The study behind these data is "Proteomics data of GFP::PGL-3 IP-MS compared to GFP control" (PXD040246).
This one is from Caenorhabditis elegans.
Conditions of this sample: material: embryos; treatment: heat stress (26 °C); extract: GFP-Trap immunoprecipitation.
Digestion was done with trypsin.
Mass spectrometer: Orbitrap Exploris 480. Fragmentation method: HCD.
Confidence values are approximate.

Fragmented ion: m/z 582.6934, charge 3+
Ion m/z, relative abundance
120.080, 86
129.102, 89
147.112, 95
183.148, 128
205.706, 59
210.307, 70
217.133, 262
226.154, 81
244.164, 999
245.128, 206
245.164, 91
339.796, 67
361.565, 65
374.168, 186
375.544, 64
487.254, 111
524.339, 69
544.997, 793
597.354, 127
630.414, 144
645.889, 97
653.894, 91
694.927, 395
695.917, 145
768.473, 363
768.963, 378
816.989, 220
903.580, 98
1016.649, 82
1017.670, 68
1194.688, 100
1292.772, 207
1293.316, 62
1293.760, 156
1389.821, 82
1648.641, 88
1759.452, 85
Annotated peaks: 147.11 -> y1 | 244.16 -> y2 | 524.34 -> y10²⁺ | 630.41 -> y12²⁺ | 694.93 -> y13²⁺ | 768.47 -> y14²⁺ | 816.99 -> y15²⁺ | 545.00 -> y15³⁺ | 487.25 -> b4 | 653.89 -> b12²⁺ | 129.10 -> y1-H2O | 226.15 -> y2-H2O | 183.15 -> a2 | 217.13 -> internal-PF-CO | 245.13 -> internal-PF | 374.17 -> internal-PFE | 120.08 -> F immonium
Interpretation: IPFEIVGIRPLAPVPK [confident, 99%]
Intensity explained: 66%
Cleavages seen: 8 of 15
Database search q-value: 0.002
Protein: Bromo domain-containing protein (swsn-9, Q17581)
Organism: Caenorhabditis elegans
Neutral mass: 1745.058 Da
Order taken from the database: I5-V6, G7-A12, P13-V14